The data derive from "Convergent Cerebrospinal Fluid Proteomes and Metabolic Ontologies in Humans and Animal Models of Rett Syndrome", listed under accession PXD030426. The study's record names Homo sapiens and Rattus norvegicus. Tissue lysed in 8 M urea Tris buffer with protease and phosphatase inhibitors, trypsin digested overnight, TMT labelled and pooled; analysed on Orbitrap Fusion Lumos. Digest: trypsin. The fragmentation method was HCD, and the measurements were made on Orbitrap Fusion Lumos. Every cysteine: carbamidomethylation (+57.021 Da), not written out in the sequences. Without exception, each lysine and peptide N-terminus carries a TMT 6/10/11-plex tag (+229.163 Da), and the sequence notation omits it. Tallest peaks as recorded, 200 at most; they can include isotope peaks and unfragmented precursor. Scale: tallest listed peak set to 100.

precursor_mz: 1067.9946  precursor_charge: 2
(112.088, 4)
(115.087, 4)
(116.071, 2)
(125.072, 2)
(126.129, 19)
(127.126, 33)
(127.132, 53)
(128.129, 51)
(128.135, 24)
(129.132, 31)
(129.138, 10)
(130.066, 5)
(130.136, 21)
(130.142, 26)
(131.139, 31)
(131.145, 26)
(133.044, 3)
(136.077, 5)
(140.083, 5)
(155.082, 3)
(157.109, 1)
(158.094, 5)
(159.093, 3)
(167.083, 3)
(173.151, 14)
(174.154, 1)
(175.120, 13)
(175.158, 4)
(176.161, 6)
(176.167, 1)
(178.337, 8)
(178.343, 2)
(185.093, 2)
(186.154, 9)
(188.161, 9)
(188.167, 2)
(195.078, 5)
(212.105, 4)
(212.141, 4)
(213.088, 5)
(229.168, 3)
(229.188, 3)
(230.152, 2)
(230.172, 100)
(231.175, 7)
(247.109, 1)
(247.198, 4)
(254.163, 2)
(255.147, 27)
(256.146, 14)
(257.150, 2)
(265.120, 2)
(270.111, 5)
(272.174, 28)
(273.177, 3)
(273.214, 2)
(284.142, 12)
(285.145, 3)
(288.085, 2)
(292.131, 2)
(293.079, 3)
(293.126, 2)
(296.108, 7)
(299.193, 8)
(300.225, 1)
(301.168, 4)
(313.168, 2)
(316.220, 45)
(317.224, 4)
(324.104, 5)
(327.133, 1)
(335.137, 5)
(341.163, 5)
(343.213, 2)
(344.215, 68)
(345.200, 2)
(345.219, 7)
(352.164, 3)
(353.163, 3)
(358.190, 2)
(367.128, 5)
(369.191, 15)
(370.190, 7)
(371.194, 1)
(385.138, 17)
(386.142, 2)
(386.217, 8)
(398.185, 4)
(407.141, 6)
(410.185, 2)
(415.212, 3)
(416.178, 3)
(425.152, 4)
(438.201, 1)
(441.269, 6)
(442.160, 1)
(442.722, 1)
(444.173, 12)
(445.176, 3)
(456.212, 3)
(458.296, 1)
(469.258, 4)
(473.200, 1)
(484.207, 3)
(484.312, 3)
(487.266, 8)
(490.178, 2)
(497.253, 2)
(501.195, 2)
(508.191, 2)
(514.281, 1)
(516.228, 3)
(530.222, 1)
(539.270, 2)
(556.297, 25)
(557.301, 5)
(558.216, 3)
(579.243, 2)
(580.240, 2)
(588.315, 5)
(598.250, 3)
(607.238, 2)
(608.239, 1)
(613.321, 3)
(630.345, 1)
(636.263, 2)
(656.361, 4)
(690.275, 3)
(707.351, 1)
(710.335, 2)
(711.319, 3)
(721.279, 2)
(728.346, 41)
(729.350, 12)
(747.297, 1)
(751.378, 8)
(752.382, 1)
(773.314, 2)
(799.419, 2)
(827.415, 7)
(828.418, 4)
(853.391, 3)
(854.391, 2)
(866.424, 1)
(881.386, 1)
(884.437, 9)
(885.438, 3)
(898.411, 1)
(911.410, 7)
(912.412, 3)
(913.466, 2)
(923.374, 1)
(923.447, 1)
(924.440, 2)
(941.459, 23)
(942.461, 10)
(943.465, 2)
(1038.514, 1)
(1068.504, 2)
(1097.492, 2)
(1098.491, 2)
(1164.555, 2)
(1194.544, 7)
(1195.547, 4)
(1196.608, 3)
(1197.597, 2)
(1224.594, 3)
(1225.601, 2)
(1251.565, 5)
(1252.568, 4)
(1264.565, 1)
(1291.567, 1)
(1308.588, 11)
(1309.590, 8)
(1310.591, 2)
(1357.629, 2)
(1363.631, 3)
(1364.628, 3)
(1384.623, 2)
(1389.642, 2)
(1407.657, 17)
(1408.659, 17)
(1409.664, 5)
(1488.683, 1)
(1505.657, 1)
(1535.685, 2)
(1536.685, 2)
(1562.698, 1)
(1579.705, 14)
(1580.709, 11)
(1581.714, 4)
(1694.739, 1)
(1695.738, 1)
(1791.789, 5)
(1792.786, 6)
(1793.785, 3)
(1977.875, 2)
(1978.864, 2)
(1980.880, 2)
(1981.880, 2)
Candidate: NPDGDVGGPWCYTTNPR
Reliability: 99%
Elemental formula: C89[13C]4H136N25[15N]O30S
Calculated monoisotopic mass: 2133.9741 Da
Precursor mass error: +0.3 ppm
Share of listed intensity explained: 82%
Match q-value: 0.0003
Order not fixed by the main ion series: none
Interpreted peaks: 112.088 imm R-NH3, 126.129 reporter, 127.126 reporter, 127.132 reporter, 128.129 reporter, 128.135 reporter, 129.132 reporter, 129.138 reporter, 130.136 reporter, 130.142 reporter, 131.139 reporter, 131.145 reporter, 133.044 imm C(cam), 136.077 imm Y, 155.082 int. GP, 157.109 y1-H2O+, 158.094 y1-NH3+, 159.093 imm W, 175.120 y1+, 185.093 int. PD-CO, 212.105 int. NP, 213.088 int. PD, 230.172 tag ion, 231.175 tag ion M+1, 247.109 int. YT-H2O, 254.163 y2-H2O+, 255.147 y2-NH3+, 256.146 int. PW-CO, 257.150 int. PW-CO M+1, 265.120 int. YT, 270.111 int. PDG, 272.174 y2+, 273.177 y2+ M+1, 284.142 int. PW, 285.145 int. PW M+1, 288.085 int. DGD, 296.108 int. CY-CO, 316.220 a1+, 317.224 a1+ M+1, 324.104 int. CY, 341.163 int. GPW, 344.215 b1+, 345.219 b1+ M+1, 369.191 y3-NH3+, 370.190 y3-NH3+ M+1, 371.194 y3-NH3+ M+2, 385.138 int. PDGD, 386.142 int. PDGD M+1, 386.217 y3+, 398.185 int. GGPW, 407.141 int. CYT-H2O, 425.152 int. CYT, 441.269 b2+, 444.173 int. PWC, 445.176 int. PWC M+1, 469.258 y4-H2O+, 484.207 int. PDGDV, 487.266 y4+, 501.195 int. GPWC, 539.270 b3-NH3+, 556.297 b3+, 557.301 b3+ M+1, 588.315 y5+, 607.238 int. PWCY, 608.239 int. PWCY M+1, 613.321 b4+, 710.335 b5-H2O+, 711.319 b5-NH3+, 728.346 b5+, 729.350 b5+ M+1, 751.378 y6+, 752.382 y6+ M+1, 799.419 a6+, 827.415 b6+, 828.418 b6+ M+1, 866.424 b7-H2O+, 884.437 b7+, 885.438 b7+ M+1, 911.410 y7+, 912.412 y7+ M+1, 913.466 a8+, 923.447 b8-H2O+, 924.440 b8-NH3+, 941.459 b8+, 942.461 b8+ M+1, 943.465 b8+ M+2, 1038.514 b9+, 1097.492 y8+, 1098.491 y8+ M+1, 1194.544 y9+, 1195.547 y9+ M+1, 1224.594 b10+, 1225.601 b10+ M+1, 1251.565 y10+, 1252.568 y10+ M+1, 1291.567 y11-NH3+, 1308.588 y11+, 1309.590 y11+ M+1, 1310.591 y11+ M+2, 1384.623 b11+, 1389.642 y12-H2O+, 1407.657 y12+, 1408.659 y12+ M+1, 1409.664 y12+ M+2, 1505.657 y13-NH3+, 1579.705 y14+, 1580.709 y14+ M+1, 1581.714 y14+ M+2, 1694.739 y15+, 1695.738 y15+ M+1, 1791.789 y16+, 1792.786 y16+ M+1, 1793.785 y16+ M+2